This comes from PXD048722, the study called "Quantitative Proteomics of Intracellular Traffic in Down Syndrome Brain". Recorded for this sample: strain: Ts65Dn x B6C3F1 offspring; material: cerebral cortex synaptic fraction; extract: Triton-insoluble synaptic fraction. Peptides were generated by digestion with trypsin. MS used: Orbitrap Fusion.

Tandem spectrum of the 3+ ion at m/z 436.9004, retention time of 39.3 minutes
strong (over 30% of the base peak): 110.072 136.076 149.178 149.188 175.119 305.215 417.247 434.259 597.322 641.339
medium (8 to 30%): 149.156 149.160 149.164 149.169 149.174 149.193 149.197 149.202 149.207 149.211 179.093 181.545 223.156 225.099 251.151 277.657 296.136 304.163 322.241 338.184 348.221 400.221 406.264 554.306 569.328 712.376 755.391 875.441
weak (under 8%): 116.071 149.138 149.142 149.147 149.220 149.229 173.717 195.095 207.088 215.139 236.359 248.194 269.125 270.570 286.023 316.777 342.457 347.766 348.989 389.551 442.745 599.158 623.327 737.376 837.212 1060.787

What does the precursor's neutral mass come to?
From (m/z − 1.00728) × 3 we get 1307.679 Da.

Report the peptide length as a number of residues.
Residues: 8.

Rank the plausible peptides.
[+304.2071]-EYASHLER - firm, 99%

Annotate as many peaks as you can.
110.072: imm. H, 136.076: imm. Y, 175.119: y1, 207.088: int(SH-H2O), 223.156: int(HL-CO), 225.099: int(SH), 251.151: int(HL), 277.657: y4++, 296.136: int(ASH), 304.163: y2, 305.215: tag ion, 338.184: int(SHL), 400.221: y3-NH3, 406.264: a1, 417.247: y3, 434.259: b1, 554.306: y4, 569.328: a2, 597.322: b2, 623.327: y5-H2O, 641.339: y5, 712.376: y6, 737.376: b4-H2O, 755.391: b4, 875.441: y7

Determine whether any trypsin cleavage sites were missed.
None present.

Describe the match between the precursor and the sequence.
m/z (calc) = 436.9004; error = -0.1 ppm.

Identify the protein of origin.
Coiled-coil and C2 domain-containing protein 1A (Cc2d1a, Q8K1A6), residues 896 to 903.

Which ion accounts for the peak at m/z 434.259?
The signal at m/z 434.259 corresponds to b1, namely the first residue (E), charge 1+.